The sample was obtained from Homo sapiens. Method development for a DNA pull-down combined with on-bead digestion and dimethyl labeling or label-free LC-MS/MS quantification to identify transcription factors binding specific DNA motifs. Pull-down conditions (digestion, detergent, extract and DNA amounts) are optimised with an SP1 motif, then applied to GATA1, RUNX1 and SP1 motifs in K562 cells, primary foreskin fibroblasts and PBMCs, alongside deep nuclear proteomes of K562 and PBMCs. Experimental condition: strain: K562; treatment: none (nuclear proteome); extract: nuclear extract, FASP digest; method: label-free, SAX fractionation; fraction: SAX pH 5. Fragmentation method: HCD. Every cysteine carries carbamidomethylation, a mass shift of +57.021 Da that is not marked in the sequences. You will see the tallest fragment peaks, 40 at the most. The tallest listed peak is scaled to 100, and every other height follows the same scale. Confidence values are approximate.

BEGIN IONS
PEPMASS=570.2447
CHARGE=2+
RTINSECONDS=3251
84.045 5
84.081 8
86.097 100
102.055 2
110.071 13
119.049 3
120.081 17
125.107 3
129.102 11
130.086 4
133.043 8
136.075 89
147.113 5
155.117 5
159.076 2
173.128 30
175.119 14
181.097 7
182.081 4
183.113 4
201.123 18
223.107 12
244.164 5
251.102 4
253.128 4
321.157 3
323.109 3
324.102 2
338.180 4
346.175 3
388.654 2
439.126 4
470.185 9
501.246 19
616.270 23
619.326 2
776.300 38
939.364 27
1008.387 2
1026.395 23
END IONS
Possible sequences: {"LSYCDYYR": "99%"}
Monoisotopic mass: 1138.4753 Da | Error: -0.4 ppm | Share of listed intensity explained: 81% | Protein: DNA (cytosine-5)-methyltransferase 1 (DNMT1, P26358) | Position in protein: 1252-1259 | Taxon: Homo sapiens
Peaks accounted for:
86.097 → immonium L/I
133.043 → immonium C(cam)
136.075 → immonium Y
173.128 → a2
175.119 → y1
183.113 → b2-H2O
201.123 → b2
223.107 → SY-CO internal
251.102 → SY internal
321.157 → y2-NH3
324.102 → YC internal
338.180 → y2
346.175 → b3-H2O
388.654 → y5++
439.126 → YCD internal
470.185 → y6++
501.246 → y3
616.270 → y4
776.300 → y5
939.364 → y6
1008.387 → y7-H2O
1026.395 → y7